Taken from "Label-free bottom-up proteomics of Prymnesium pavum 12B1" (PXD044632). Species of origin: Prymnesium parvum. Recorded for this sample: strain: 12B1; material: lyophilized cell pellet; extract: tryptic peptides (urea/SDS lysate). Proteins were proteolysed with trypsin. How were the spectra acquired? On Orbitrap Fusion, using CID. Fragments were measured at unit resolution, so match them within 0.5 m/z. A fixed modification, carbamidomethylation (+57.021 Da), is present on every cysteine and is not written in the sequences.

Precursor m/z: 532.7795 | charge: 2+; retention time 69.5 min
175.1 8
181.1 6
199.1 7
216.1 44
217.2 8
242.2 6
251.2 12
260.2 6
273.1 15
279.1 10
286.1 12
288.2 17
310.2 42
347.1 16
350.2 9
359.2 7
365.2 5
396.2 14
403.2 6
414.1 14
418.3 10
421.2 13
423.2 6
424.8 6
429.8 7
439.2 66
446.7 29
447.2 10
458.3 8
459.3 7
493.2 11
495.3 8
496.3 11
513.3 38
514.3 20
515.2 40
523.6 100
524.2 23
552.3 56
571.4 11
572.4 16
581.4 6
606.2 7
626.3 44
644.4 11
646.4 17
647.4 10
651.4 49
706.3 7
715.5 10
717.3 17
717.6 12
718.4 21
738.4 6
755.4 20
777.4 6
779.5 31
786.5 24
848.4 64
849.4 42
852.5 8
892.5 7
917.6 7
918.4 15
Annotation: 175.1 = y1, 288.2 = y2, 359.2 = y3, 458.3 = y4, 515.2 = y5, 644.4 = y6, 715.5 = y7, 786.5 = y8, 279.1 = b2, 350.2 = b3, 421.2 = b4, 706.3 = b7, 777.4 = b8, 403.2 = b4-H2O, 251.2 = a2, 523.6 = prec-H2O++
Interpretation: MFAAEGVAIR, secure
Modified residues: none | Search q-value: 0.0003 | Measured neutral mass: 1063.544 Da | Order not shown by the fragments: M1-F2